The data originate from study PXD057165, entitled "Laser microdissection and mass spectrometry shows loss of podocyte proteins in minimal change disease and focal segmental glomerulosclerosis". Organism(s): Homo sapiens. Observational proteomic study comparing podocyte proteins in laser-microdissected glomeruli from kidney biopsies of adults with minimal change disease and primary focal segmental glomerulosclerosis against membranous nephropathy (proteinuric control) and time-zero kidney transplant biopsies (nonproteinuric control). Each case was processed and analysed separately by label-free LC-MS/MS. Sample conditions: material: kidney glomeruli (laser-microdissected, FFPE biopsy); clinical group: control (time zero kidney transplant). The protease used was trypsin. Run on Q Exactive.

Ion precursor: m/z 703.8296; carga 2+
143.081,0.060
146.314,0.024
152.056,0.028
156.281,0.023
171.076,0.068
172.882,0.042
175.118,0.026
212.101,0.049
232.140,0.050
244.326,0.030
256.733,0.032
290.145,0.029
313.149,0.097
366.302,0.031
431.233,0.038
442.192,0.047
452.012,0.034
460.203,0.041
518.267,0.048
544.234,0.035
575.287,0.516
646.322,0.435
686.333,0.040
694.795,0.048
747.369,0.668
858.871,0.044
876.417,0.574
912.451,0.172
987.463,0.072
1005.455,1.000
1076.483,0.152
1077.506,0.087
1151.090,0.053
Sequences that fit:
1. AASTAEETAGSAQGR (high)
Elemental formula: C54H91N19O25; Theoretical neutral mass: 1405.6433 Da; Error: +0.9 ppm; Bond coverage: 11 of 14; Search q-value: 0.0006; Source protein: Laminin subunit beta-2 (LAMB2, P55268); Position in protein: 1680-1694; Cleavage: one end was not made by the enzyme; Residues whose order the peaks leave open: S3-T4, A12-Q13
Fragment annotation:
175.118,y1
232.140,y2
431.233,y4
518.267,y5
575.287,y6
646.322,y7
747.369,y8
876.417,y9
1005.455,y10
1076.483,y11
143.081,b2
212.101,b3-H2O
313.149,b4-H2O